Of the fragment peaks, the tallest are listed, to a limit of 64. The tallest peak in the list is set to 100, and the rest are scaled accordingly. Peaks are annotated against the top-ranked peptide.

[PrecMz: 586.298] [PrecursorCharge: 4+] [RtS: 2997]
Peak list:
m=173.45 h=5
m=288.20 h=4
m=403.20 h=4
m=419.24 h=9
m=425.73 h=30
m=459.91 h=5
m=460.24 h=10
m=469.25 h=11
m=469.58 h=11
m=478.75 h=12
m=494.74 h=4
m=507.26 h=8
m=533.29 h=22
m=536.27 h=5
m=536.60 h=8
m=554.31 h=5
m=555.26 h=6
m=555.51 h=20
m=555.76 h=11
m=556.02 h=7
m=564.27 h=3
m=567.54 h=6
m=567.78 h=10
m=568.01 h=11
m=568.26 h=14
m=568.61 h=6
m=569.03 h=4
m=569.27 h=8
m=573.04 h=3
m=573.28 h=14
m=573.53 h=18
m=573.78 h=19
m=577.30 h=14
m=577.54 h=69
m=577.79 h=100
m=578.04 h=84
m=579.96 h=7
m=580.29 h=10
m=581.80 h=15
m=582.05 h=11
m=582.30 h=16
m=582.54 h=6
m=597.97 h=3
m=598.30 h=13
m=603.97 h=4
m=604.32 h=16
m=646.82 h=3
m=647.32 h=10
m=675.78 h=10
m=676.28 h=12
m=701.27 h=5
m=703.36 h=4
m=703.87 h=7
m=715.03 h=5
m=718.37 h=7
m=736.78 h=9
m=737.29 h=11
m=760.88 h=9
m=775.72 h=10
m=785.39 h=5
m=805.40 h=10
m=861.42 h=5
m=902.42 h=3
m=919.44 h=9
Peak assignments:
288.20,y2+
403.20,y7++
419.24,y3+
533.29,y4+
573.78,y10++
580.29,b15+++
581.80,p-H2O++++
582.05,p-NH3++++
582.30,p-NH3++++ isotope
582.54,p-NH3++++ 2nd isotope
603.97,b16+++
604.32,y5+
646.82,b11-H2O++
647.32,b11-NH3++
703.36,b12-H2O++
703.87,b12-H2O++ isotope
715.03,y18+++
718.37,y6+
760.88,b13-NH3++
805.40,y7+
861.42,b15-NH3++
902.42,y8-NH3+
919.44,y8+
Proposed peptide: QAEEKPQRTQNINSNANMLR, probability 90%
Chemical formula: C94H160N34O34S
Intensity explained: 26%
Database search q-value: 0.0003
Species: Mus musculus
Measured neutral mass: 2341.163 Da
Stretches of unproven order: Q1-A2, E3-Q10, N11-I12, L19-R20

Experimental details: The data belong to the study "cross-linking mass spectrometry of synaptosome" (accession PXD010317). Material from Mus musculus was analysed. Sample conditions: run type: fraction series; strain: C57BL/6; material: cerebellum; extract: synaptosome fraction; treatment: DSSO cross-linking; fraction: SCX fraction 19. The proteins were cleaved with trypsin. How were the spectra acquired? On LTQ Orbitrap Elite, using CID.